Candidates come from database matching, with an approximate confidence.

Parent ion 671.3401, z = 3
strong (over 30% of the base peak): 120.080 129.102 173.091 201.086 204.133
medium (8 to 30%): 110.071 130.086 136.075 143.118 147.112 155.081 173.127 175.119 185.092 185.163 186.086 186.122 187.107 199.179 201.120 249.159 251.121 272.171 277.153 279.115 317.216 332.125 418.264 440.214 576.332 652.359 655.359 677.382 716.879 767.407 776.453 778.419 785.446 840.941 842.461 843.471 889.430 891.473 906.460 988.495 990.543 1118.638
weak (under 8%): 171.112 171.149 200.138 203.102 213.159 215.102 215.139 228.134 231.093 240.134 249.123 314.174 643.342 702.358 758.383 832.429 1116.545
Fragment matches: {"147.112": "y1+", "204.133": "y2+", "317.216": "y3+", "418.264": "y4+", "576.332": "y6+", "677.382": "y7+", "776.453": "y8+", "891.473": "y9+", "990.543": "y10+", "1118.638": "y11+", "652.359": "y13++", "716.879": "y14++", "767.407": "y15++", "840.941": "y16++", "906.460": "y17++", "201.086": "b2+", "332.125": "b3+", "129.102": "y1-H2O+", "130.086": "y1-NH3+", "186.122": "y2-H2O+", "187.107": "y2-NH3+", "201.120": "y4-NH3++", "832.429": "y16-NH3++", "173.091": "a2+", "143.118": "internal IG-CO", "171.112": "internal IG", "185.092": "internal TT-H2O", "186.086": "internal GQ", "203.102": "internal TT", "215.102": "internal VD", "215.139": "internal TI", "249.123": "internal FT", "251.121": "internal MF-CO", "279.115": "internal MF", "120.080": "immonium F"}
Proposed peptide: AEMFTEGQKVDVTGTTIGK - confident, 99%
PTMs: none | Chemical formula: C86H142N22O31S | Monoisotopic mass: 2010.9932 Da | Error: +2.6 ppm | Share of listed intensity explained: 69% | Backbone bonds with an ion: 15 of 18 | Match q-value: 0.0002

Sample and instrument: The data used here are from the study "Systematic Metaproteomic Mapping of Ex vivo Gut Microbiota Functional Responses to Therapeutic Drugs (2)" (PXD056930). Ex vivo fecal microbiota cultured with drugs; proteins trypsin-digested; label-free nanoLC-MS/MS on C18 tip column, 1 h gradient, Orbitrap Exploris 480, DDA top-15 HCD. Conditions of this sample: organism: human gut metagenome; material: feces (ex vivo cultured gut microbiota). The protein sample was treated with trypsin for digestion. Instrument: Orbitrap Exploris 480; fragmentation: HCD.